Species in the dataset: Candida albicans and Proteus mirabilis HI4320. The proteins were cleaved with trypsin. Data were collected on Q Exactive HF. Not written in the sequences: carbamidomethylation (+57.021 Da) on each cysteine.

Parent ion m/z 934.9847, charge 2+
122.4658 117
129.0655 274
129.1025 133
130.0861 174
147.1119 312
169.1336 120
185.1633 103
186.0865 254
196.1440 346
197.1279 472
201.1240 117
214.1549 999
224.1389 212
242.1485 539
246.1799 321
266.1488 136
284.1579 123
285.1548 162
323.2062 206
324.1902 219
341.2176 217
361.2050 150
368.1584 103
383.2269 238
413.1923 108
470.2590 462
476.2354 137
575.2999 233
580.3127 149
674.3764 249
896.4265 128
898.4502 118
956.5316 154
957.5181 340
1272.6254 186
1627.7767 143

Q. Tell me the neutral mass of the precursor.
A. It comes to 1867.955 Da, via (m/z − 1.00728) × 2.

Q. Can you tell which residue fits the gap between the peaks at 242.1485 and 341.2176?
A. The spacing of 99.0691 matches valine (V), whose residue mass is 99.0684.

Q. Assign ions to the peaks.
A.
129.07: internal-AG
129.10: y1-H2O
130.09: y1-NH3
147.11: y1
186.09: internal-AN
214.15: a2
224.14: b2-H2O
242.15: b2
246.18: y2
266.15: internal-PSV-H2O
284.16: internal-PSV
285.15: internal-VAN
323.21: b3-H2O
324.19: b3-NH3
341.22: b3
361.21: y3
383.23: internal-PSVV
470.26: y9-H2O²⁺
476.24: y4
575.30: y5
957.52: y9
1272.63: y12

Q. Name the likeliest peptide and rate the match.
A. QIVANAGEEPSVVVN[Deamidated]DVK - high

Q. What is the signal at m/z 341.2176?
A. What appears at m/z 341.2176 is b3, namely the first 3 residues (QIV), charge 1+.

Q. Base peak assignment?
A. m/z 214.1549: a2, the first 2 residues (QI), charge 1+, minus CO.

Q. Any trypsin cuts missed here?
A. No.